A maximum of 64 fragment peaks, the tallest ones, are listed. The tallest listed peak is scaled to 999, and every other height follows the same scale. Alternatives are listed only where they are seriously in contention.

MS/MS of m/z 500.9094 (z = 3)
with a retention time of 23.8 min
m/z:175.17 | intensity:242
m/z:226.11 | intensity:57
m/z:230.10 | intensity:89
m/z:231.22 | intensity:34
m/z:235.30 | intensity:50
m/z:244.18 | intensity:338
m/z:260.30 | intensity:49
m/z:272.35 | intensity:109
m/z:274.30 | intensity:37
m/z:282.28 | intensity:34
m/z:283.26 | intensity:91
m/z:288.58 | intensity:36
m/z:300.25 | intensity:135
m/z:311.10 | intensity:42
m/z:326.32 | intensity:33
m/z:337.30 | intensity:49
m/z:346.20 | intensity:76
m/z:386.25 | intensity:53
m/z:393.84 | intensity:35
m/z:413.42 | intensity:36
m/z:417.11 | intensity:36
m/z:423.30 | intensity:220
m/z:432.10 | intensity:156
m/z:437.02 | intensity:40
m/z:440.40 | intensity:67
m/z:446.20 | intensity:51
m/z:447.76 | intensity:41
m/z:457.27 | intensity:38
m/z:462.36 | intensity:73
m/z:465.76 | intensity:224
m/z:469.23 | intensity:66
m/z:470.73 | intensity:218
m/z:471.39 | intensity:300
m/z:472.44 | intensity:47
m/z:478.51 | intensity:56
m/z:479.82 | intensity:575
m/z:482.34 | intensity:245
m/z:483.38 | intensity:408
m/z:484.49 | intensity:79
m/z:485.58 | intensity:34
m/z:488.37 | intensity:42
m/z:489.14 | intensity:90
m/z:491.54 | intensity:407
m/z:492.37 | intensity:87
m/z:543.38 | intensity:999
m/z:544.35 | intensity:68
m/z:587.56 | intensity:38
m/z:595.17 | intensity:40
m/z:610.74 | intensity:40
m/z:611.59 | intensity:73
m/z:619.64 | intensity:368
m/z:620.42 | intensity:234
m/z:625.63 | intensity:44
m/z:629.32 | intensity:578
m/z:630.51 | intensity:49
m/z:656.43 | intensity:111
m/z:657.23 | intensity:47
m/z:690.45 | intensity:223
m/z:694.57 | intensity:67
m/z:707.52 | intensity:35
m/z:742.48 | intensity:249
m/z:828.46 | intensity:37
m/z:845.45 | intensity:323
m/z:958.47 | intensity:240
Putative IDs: {"LGDKDNSDIPSDPK": "99%"}
PTMs: none; Elemental formula: C62H101N17O26; Theoretical neutral mass: 1499.7104 Da; Matched intensity: 43%; Bonds covered: 5 of 13; Species: Magallana gigas; Observed mass: 1499.706 Da; Order taken from the database: G2-D8, S11-D12, P13-K14
Matched peaks: 543.38 -> y5, 629.32 -> b12^2+, 479.82 -> b9^2+, 244.18 -> y2, 845.45 -> b8, 958.47 -> b9, 423.30 -> b8^2+, 470.73 -> b9-H2O^2+, 656.43 -> y6, 272.35 -> y5^2+, 694.57 -> y13^2+, 446.20 -> y4, 657.23 -> y6 isotope

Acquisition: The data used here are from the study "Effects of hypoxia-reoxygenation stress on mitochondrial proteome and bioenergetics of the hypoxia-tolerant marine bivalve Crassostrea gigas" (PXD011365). The sample was prepared from Magallana gigas. The sample: material: gill mitochondria. Proteins were proteolysed with trypsin. Frag. method: CID. Expect fragment mass errors of up to 0.5 m/z.